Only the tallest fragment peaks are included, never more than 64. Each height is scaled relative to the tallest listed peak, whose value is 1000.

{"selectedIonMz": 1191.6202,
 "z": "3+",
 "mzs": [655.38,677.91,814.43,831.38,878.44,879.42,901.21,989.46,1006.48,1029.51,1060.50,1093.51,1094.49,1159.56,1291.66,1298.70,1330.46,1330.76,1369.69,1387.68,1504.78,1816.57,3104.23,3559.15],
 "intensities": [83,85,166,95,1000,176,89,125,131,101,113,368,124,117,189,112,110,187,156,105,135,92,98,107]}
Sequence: ETLSSGQQTQVNLASGLIAGLAAAVVSQPADTM(ox)LSK 60%
Observed mass: 3571.839 Da
Ions assigned: {"878.44": "y8+", "1093.51": "y10+", "1291.66": "y12+", "814.43": "y8-CH4SO+", "1369.69": "b13-NH3+", "1504.78": "y15+", "1006.48": "y9+", "989.46": "y9-NH3+", "1159.56": "b11+", "1060.50": "b10+", "1298.70": "y13-CH4SO+", "831.38": "b8+"}

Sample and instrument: Taxonomy: Verticillium dahliae JR2. The digest was prepared with trypsin. Instrument for these spectra: Q Exactive HF. Peaks come from MaxQuant's processed lists, in which most multiply charged fragments are given as 1+.